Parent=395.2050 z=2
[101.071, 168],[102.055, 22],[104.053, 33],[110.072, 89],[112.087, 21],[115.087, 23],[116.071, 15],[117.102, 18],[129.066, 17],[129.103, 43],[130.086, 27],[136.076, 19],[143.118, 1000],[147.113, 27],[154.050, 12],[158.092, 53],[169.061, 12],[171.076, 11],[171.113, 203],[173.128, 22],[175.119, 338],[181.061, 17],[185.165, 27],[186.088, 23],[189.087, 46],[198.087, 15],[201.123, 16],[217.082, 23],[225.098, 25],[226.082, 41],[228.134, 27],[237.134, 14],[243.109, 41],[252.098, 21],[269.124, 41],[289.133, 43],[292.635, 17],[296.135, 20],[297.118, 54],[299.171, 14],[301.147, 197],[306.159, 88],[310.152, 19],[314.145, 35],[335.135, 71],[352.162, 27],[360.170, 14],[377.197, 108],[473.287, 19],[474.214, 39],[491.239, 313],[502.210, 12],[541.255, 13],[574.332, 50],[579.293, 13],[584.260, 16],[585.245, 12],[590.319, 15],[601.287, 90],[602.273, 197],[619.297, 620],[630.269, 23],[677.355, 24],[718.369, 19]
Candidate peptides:
1. AVQVGC(cam)R, 95%
Mass error: -1.1 ppm; Matched intensity: 64%; Bond coverage: 4 of 6; Observed mass: 788.395 Da; Residues the ladder does not order: V4-C6
Marked peaks:
| m/z | ion |
|---|---|
| 175.119 | y1 +R |
| 491.239 | y4 +VGC(cam) |
| 619.297 | y5 +Q |
| 310.152 | y5(2+) |
| 718.369 | y6 +V |
| 171.113 | b2 +AV |
| 299.171 | b3 +Q |
| 158.092 | y1-17 |
| 474.214 | y4-17 |
| 602.273 | y5-17 |
| 143.118 | a2 |
| 228.134 | internal-VQ |
| 101.071 | imm Q |
| 112.087 | imm R-17 |

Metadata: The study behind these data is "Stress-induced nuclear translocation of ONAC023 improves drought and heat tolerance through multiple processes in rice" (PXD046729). Sampled organism(s): Oryza sativa. Experimental condition: strain: Zhonghua 11 (japonica); material: seedlings; extract: anti-FLAG immunoprecipitation, in-gel trypsin digest. Run on LTQ Orbitrap Velos.